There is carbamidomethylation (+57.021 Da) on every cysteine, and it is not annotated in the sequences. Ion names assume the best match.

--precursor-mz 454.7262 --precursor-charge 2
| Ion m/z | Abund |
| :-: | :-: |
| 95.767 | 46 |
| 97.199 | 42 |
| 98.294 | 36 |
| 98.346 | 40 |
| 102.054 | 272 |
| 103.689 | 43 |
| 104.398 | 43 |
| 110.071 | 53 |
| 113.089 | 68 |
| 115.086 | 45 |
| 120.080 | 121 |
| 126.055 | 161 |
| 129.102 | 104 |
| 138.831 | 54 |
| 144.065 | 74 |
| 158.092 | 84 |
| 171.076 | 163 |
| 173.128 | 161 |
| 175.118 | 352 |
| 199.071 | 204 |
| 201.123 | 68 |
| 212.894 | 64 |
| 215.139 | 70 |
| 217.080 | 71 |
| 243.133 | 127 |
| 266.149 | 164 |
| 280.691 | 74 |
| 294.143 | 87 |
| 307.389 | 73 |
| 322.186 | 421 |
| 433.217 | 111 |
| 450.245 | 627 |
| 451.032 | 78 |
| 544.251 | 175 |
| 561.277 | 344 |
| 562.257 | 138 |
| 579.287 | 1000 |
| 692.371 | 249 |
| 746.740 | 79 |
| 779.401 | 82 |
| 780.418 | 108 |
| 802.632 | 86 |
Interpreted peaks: 175.118 (y1); 322.186 (y2); 450.245 (y3); 579.287 (y4); 692.371 (y5); 779.401 (y6); 217.080 (b2); 158.092 (y1-NH3); 433.217 (y3-NH3); 561.277 (y4-H2O); 562.257 (y4-NH3); 199.071 (b2-H2O); 102.054 (a1); 173.128 (int. SL-CO); 201.123 (int. SL); 215.139 (int. LE-CO); 243.133 (int. LE); 120.080 (imm(F))
Call: ESLEQFR [99%]
Molecular formula: C39H61N11O14
Protein: Phenylalanine--tRNA ligase alpha subunit (pheS, A5FLW1)
Location: 21-27
Species: Flavobacterium johnsoniae
Observed mass: 907.438 Da
Residues the ladder does not order: none

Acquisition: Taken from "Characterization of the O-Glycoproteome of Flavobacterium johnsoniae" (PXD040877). The specimen is from Flavobacterium johnsoniae UW101. The sample: strain: UW101; extract: SDS-PAGE gel bands, trypsin digest. Digestion of the proteins employed trypsin. Data acquired on Orbitrap Fusion Lumos.